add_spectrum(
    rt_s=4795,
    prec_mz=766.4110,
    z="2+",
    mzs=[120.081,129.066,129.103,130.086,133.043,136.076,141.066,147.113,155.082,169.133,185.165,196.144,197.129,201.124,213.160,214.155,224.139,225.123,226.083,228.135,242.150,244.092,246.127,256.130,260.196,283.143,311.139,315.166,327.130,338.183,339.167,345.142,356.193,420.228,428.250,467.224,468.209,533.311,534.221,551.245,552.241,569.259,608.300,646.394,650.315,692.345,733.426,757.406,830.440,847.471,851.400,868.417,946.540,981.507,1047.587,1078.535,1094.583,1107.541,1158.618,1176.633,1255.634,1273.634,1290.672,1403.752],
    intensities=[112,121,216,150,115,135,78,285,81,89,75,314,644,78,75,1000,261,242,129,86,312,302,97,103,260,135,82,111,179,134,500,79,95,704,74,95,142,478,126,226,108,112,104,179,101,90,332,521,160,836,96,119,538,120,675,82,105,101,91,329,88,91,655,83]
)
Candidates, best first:
* QLNETVNSLLC(cam)LK [near certain, 99%]
Mods: carbamidomethylation on C11; Calculated mass: 1530.8076 Da; Mass error: -0.1 ppm; Bond coverage: 12 of 12; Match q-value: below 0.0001; Protein's organism: Solanum lycopersicum; Residues whose order the peaks leave open: none
Interpreted peaks:
mz,ion
147.11,y1
260.20,y2
420.23,y3
533.31,y4
646.39,y5
733.43,y6
847.47,y7
946.54,y8
1047.59,y9
1176.63,y10
1290.67,y11
1403.75,y12
242.15,b2
356.19,b3
129.10,y1-H2O
130.09,y1-NH3
830.44,y7-NH3
1158.62,y10-H2O
1273.63,y11-NH3
224.14,b2-H2O
225.12,b2-NH3
338.18,b3-H2O
339.17,b3-NH3
467.22,b4-H2O
468.21,b4-NH3
569.26,b5-NH3
868.42,b8-H2O
981.51,b9-H2O
1094.58,b10-H2O
214.16,a2
757.41,precursor-H2O 2+
201.12,int TV
226.08,int NE-H2O
228.14,int LN
244.09,int NE
315.17,int TVN
327.13,int NET-H2O
345.14,int NET
428.25,int NSLL
133.04,immonium C(cam)

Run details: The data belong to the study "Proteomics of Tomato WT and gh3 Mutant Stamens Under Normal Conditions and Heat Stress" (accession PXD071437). The sample material stems from Solanum lycopersicum. Stamens ground, lysed in SDT buffer, FASP tryptic digestion, nano-UPLC coupled to Q Exactive Plus orbitrap mass spectrometer. Recorded for this sample: strain: Micro-Tom; material: stamens from 10 mm floral buds. The digest was prepared with trypsin.